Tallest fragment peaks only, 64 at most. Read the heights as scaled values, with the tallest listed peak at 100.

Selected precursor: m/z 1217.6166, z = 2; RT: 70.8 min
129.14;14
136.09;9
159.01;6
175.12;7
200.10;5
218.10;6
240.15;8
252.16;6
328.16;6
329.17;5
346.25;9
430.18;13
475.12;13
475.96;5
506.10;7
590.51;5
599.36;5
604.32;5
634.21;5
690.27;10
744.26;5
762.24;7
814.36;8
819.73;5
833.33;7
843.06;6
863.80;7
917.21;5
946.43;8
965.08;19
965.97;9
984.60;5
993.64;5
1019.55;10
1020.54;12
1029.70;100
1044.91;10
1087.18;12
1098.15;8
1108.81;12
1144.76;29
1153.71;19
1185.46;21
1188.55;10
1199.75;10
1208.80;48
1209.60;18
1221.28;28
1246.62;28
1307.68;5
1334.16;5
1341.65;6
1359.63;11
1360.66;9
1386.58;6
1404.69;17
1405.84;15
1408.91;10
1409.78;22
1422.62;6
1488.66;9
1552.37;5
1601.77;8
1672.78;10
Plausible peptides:
- FGGN[Deamidated]EKQALELPRELFEEQAK - 95%
Elemental formula: C108H168N28O36; Monoisotopic mass: 2433.2176 Da; Precursor error: +0.4 ppm; Matched intensity: 52%; Bonds covered: 14 of 20; Precursor neutral mass: 2433.219 Da
Assignments:
218.10	y2 +AK
346.25	y3 +Q
475.12	y4 +E
604.32	y5 +E
993.64	y8 +ELF
1246.62	y10 +PR
1359.63	y11 +L
1488.66	y12 +E
1601.77	y13 +L
1672.78	y14 +A
965.08	y16²⁺ +KQ
1029.70	y17²⁺ +E
1087.18	y18²⁺ +N[Deamidated]
506.10	b5
634.21	b6 +K
762.24	b7 +Q
833.33	b8 +A
946.43	b9 +L
1188.55	b11 +EL
1044.91	b18²⁺
129.14	y1-H2O
200.10	y2-H2O
328.16	y3-H2O
1341.65	y11-H2O
1020.54	y17-H2O²⁺
744.26	b7-H2O
1208.80	p-H2O²⁺
475.96	y4+i
1360.66	y11+i

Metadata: The digestion used trypsin. Fragmentation: HCD; instrument: Orbitrap Fusion. Fragments were measured at unit resolution, so match them within 0.5 m/z.